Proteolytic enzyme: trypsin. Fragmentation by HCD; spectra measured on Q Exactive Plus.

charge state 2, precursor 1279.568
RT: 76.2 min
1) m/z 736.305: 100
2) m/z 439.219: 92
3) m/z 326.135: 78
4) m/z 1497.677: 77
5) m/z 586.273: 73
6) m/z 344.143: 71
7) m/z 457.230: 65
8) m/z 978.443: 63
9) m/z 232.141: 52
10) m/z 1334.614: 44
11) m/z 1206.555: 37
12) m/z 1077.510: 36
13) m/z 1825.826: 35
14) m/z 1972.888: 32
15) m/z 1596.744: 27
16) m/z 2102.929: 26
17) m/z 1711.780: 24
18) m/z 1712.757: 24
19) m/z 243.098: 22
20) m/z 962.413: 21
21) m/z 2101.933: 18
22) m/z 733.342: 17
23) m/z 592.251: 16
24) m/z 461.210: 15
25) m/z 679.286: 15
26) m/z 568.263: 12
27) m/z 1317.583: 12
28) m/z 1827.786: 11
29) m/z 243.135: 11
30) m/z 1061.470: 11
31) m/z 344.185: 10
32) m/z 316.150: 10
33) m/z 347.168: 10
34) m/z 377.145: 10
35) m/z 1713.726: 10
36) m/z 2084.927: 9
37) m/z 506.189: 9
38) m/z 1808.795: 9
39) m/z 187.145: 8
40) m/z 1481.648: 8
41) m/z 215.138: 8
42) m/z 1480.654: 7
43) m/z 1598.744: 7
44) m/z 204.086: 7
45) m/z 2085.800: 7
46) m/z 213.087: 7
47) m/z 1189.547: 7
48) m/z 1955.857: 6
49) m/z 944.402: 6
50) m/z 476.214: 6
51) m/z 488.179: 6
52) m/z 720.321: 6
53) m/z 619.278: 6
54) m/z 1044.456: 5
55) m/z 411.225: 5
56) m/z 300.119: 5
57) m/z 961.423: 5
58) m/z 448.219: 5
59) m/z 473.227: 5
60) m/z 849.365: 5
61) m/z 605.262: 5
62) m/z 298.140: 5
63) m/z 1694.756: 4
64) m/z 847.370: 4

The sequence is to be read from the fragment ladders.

The precursor appears at m/z 1279.568 with charge 2+; its neutral mass is 2557.121 Da.

y-ion ladder, read starting at the C-terminus, from H2O plus a proton (19.018):
y2 232.141: +213.123 = a gap that fits G + R, or N + V (order open)
y3 347.168: +115.027 = D
y4 461.210: +114.042 = N
y5 592.251: +131.041 = M
y6 679.286: +87.035 = S
y7 736.305: +57.019 = G
y? 978.443: +242.138 = a gap that fits E + L/I, or K + N (order open)
y? 1077.510: +99.067 = V
y? 1206.555: +129.045 = E
y? 1334.614: +128.059 = Q
y? 1497.677: +163.063 = Y
y? 1596.744: +99.067 = V
y? 1711.780: +115.036 = D
y? 1825.826: +114.046 = N
y? 1972.888: +147.062 = F
y? 2101.933: +129.045 = E
Difference between MH+ and the last y ion: 456.20 = a gap (residues unknown)

Reading from the N-terminal end, the b series starts at a proton (1.007):
b2 243.098: +242.091 = a gap that fits N + Q (order open)
b3 344.143: +101.045 = T
b4 457.230: +113.087 = L/I
b5 586.273: +129.043 = E
b6 733.342: +147.069 = F
b8 962.413: +229.071 = a gap that fits D + N (order open)
b9 1061.470: +99.057 = V
b? 1481.648: +420.178 = a gap (residues unknown)

Putting the steps together: {242.091}TLEFNDVYQEV{242.138}GSMND{213.123}. This is not a full sequence. L stands for leucine or isoleucine, which have the same mass.

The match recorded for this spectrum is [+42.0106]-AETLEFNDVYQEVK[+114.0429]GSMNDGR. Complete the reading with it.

Gap 242.091 -> [+42.0106]-AE (242.090)
Gap 242.138 -> K[+114.0429] (242.138)
Gap 213.123 -> GR (213.123)
Calculated mass 2557.139 Da; observed 2557.121 Da.

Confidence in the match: 0.90
Matched peaks: internal TL-CO = 187.145, internal TL = 215.138, y2 = 232.141, b2 = 243.098, internal LE = 243.135, a3 = 316.150, b3-H2O = 326.135, b3 = 344.143, internal ETL = 344.185, y3 = 347.168, internal FND = 377.145, b4-H2O = 439.219, b4 = 457.230, y4 = 461.210, internal ETLE = 473.227, internal FNDV = 476.214, internal EFND = 506.189, b5-H2O = 568.263, b5 = 586.273, y5 = 592.251, y6 = 679.286, b6 = 733.342, y7 = 736.305, b8-H2O = 944.402, y8-NH3 = 961.423, b8 = 962.413, y8 = 978.443, b9-NH3 = 1044.456, b9 = 1061.470, y9 = 1077.510, y10 = 1206.555, y11-NH3 = 1317.583, y11 = 1334.614, y12-NH3 = 1480.654, b12 = 1481.648, y12 = 1497.677, y13 = 1596.744, y14-NH3 = 1694.756, y14 = 1711.780, y15-NH3 = 1808.795, y15 = 1825.826, y16-NH3 = 1955.857, y16 = 1972.888, y17 = 2101.933, y17 isotope = 2102.929